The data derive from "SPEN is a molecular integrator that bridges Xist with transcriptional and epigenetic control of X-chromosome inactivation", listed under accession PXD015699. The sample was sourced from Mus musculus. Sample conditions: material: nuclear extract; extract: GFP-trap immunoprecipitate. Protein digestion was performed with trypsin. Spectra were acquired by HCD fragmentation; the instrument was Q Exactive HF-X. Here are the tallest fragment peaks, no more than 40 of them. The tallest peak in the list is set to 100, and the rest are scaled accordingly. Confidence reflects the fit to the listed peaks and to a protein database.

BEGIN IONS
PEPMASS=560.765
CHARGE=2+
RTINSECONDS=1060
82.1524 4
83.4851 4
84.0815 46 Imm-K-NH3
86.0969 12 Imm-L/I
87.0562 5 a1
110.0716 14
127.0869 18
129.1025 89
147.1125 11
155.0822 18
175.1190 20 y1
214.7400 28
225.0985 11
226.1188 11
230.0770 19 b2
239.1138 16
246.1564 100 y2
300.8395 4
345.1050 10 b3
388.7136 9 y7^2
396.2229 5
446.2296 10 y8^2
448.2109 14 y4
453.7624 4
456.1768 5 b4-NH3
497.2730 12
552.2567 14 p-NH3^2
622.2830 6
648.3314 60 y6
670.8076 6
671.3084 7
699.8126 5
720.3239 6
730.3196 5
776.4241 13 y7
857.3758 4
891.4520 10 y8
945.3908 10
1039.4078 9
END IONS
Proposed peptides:
#1 NDDKSISDAR - 0.99
PTMs: none
Cleavages seen: 6 of 9
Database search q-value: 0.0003
Protein: Probable ATP-dependent RNA helicase DHX40 (Dhx40, Q6PE54)
Location: 748-757
Measured neutral mass: 1119.515 Da
Order not fixed by the main ion series: N1-D2, S5-I6, S7-D8